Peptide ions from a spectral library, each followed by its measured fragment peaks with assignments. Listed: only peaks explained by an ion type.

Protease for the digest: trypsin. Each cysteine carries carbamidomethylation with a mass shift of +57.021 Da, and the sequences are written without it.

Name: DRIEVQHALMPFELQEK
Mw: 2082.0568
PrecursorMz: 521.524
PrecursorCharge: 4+
mz_values: [86.099, 102.052, 130.083, 147.111, 258.142, 276.151, 371.201, 374.168, 386.204, 387.185, 404.213, 439.729, 475.247, 514.271, 531.796, 585.342, 597.318, 613.323, 628.342, 646.356, 713.395, 741.380, 793.419, 890.441, 949.516, 1062.554]
intensity_values: [11, 18, 14, 15, 18, 13, 11, 16, 11, 26, 11, 91, 100, 19, 34, 8, 14, 22, 19, 20, 27, 56, 11, 9, 12, 16]
assignment: ["Imm-L/I", "Imm-E", "y1-17", "y1", "y2-18", "y2", "b6^2+", "internal-PFE", "y3-18", "y3-17", "y3", "b7^2+", "b8^2+", "b4", "b9^2+", "a5", "b10^2+", "b5", "y5-18", "y5", "a6", "b6", "y6", "y7", "b8", "b9"]
Estimated confidence: very strong

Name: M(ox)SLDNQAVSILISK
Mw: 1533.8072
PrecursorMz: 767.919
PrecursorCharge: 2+
mz_values: [130.085, 216.132, 234.141, 235.068, 284.159, 314.213, 358.138, 460.318, 577.238, 660.427, 759.378, 759.518, 812.550, 830.564, 1072.645]
intensity_values: [53, 46, 100, 64, 54, 54, 35, 97, 35, 35, 24, 35, 25, 56, 21]
assignment: ["y1-17", "y2-18", "y2", "b2", "b3-64", "internal-SIL", "internal-DNQ", "y4", "b5", "y6", "parent-17^2+", "y7", "y8-18", "y8", "y10"]
Estimated confidence: very strong